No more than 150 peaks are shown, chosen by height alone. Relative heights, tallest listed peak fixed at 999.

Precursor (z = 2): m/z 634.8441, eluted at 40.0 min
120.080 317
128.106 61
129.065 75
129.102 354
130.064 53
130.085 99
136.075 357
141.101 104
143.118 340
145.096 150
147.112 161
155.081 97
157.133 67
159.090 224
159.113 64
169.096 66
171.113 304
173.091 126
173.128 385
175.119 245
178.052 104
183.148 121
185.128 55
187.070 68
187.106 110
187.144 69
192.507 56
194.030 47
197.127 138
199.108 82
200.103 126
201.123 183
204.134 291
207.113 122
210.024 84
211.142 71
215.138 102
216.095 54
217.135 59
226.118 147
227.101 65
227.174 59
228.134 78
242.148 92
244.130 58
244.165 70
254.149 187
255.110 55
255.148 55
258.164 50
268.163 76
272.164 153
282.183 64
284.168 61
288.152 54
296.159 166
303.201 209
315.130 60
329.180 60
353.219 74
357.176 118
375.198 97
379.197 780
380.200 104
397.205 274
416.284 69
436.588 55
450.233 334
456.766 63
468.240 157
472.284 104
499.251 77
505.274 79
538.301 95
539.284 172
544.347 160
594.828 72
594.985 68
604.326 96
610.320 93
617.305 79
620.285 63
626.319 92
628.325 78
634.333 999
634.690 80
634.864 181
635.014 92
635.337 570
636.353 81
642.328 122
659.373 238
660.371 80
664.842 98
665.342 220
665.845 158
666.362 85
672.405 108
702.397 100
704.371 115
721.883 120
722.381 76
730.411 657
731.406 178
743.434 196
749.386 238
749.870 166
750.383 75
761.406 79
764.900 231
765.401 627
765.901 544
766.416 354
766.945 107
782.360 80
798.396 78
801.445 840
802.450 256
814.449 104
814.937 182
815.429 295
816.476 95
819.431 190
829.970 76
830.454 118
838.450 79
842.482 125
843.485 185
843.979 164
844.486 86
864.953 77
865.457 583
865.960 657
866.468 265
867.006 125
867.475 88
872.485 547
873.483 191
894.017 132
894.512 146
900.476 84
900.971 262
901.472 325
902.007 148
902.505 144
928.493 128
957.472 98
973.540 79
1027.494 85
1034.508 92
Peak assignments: 129.102 [y1-H2O+], 130.085 [y1-NH3+], 147.112 [y1+], 187.106 [y2-NH3+], 197.127 [a2+], 204.134 [y2+], 207.113 [b2-H2O+], 226.118 [int(ATA-H2O)], 242.148 [int(GAI)], 244.130 [int(ATA)], 268.163 [a3+], 296.159 [b3+], 303.201 [y3+], 315.130 [int(AADG)], 357.176 [int(DGAI)], 379.197 [b4-H2O+], 380.200 [b4-H2O+ 13C], 397.205 [b4+], 416.284 [y4+], 450.233 [b5-H2O+], 468.240 [b5+], 539.284 [b6+], 544.347 [y6+], 610.320 [b7+], 659.373 [y7+], 660.371 [y7+ 13C], 730.411 [y8+], 782.360 [b9+], 801.445 [y9+], 802.450 [y9+ 13C], 872.485 [y10+], 873.483 [y10+ 13C], 973.540 [y11+]
Call: (pyro)-QIATAAADGAIVGK, probability 0.99
Mods: cyclisation to pyroglutamate on the N-terminus | Chemical formula: C55H93N15O19 | Calculated mass: 1267.6772 Da | Mass error: -2.8 ppm | Explained intensity: 29% | Cleavages seen: 11 of 13 | Neutral mass: 1267.674 Da | Order taken from the database: Q1-A3

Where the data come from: The sample was digested using trypsin. These are HCD spectra acquired on LTQ Orbitrap Elite.